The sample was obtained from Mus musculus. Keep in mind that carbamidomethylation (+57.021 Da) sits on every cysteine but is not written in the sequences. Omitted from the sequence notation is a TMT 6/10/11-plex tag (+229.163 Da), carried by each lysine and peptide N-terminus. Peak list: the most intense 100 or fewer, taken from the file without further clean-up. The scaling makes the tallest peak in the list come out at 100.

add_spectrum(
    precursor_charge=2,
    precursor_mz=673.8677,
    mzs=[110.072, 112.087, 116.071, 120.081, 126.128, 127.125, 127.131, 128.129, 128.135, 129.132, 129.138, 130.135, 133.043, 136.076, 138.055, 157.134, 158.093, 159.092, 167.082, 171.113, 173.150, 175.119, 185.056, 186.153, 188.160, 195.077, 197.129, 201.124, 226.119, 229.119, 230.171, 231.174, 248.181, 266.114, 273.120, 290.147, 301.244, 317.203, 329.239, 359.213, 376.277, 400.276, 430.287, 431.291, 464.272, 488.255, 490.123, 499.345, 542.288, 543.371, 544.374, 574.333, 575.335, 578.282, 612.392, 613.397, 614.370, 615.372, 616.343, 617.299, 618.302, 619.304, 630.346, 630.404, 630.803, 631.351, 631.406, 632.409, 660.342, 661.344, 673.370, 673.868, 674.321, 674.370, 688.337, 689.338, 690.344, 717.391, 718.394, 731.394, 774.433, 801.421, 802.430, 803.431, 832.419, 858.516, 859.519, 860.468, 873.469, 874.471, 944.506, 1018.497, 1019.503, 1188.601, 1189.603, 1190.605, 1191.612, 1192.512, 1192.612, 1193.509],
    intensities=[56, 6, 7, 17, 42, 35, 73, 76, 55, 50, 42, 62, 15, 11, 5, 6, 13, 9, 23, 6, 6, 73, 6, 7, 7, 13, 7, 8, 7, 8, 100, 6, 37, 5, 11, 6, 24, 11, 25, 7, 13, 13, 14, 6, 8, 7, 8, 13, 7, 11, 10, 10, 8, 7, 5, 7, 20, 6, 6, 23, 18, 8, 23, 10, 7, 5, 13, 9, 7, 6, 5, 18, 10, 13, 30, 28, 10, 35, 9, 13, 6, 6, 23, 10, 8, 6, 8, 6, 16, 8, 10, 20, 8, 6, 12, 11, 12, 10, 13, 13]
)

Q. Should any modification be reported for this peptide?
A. Yes. Reportable: deamidation on N9.

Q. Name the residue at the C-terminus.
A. R, that is, arginine.

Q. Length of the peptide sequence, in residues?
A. The peptide is 10 residues long.

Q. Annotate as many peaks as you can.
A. 175.119 -> y1, 290.147 -> y2, 616.343 -> y6, 717.391 -> y7, 832.419 -> y8, 1018.497 -> y9, 329.239 -> b1, 630.346 -> b3, 731.394 -> b4, 802.430 -> b5, 873.469 -> b6, 944.506 -> b7, 158.093 -> y1-NH3, 273.120 -> y2-NH3, 301.244 -> a1, 774.433 -> a5, 673.868 -> precursor++, 112.087 -> Imm-R-NH3, 159.092 -> Imm-W, 230.171 -> tag ion, 126.128 -> reporter ion, 127.125 -> reporter ion, 127.131 -> reporter ion, 128.129 -> reporter ion, 128.135 -> reporter ion, 129.132 -> reporter ion, 129.138 -> reporter ion, 130.135 -> reporter ion, 231.174 -> tag ion 13C, 631.351 -> b3 13C, 674.370 -> precursor++ 13C, 718.394 -> y7 13C, 803.431 -> b5 13C, 874.471 -> b6 13C, 1019.503 -> y9 13C

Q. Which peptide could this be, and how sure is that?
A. VWDTAAALN[Deamidated]R 99%